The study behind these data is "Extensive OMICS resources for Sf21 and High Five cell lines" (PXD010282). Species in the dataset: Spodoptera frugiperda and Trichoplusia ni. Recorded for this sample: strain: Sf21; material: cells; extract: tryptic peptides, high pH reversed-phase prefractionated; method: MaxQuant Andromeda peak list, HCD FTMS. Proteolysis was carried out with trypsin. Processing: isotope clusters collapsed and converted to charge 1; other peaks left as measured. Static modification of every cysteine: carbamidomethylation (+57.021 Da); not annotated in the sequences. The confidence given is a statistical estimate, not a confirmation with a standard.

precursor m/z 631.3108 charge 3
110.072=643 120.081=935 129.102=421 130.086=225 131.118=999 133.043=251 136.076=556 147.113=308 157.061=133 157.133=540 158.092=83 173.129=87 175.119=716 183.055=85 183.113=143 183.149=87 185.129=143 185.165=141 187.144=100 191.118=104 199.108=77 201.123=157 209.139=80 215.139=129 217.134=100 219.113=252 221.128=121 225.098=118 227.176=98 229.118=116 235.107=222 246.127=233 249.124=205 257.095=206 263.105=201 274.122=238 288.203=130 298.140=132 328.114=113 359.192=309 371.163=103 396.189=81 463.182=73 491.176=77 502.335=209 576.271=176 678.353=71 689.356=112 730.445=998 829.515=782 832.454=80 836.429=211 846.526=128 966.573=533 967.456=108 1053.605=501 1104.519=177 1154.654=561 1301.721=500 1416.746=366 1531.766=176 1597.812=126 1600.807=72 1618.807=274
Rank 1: LCSDN[+0.9840]FTSHVVETLLR 90%
Intensity explained: 59%
Backbone bonds with an ion: 12 of 15
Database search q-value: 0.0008
Neutral mass: 1890.911 Da
Stretches of unproven order: L1-C2, V11-E12, T13-L14
Identified fragments: 110.07 (imm. H), 120.08 (imm. F), 133.04 (imm. C(cam)), 158.09 (y1-NH3), 175.12 (y1), 187.14 (internal TL-CO), 201.12 (internal VE-CO), 215.14 (internal TL), 221.13 (internal FT-CO), 225.10 (internal SH), 227.18 (internal LL), 229.12 (internal VE), 235.11 (internal N[+0.9840]F-CO), 246.13 (a2), 249.12 (internal FT), 263.11 (internal N[+0.9840]F), 274.12 (b2), 288.20 (y2), 502.34 (y4), 730.45 (y6), 829.52 (y7), 966.57 (y8), 1053.61 (y9), 1154.65 (y10), 1301.72 (y11), 1416.75 (y12), 1531.77 (y13), 1600.81 (y14-H2O), 1618.81 (y14)